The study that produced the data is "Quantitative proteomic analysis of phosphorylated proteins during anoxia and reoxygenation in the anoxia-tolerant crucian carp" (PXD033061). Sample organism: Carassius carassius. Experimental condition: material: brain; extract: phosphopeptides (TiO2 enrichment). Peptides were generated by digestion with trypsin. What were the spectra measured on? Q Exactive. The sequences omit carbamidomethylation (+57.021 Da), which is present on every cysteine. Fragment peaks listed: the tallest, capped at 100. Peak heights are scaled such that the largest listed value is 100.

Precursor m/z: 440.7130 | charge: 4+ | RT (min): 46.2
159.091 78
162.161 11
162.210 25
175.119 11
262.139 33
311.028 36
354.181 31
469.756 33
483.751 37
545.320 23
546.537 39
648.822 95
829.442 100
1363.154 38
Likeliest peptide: LRQFHFHWGSSDDK 90%
Modifications: none
Molecular formula: C80H110N24O22
Observed mass: 1758.823 Da
Ion assignments: 262.139 is y2; 545.320 is b4; 829.442 is b6; 483.751 is b7²⁺; 648.822 is b10²⁺; 159.091 is W immonium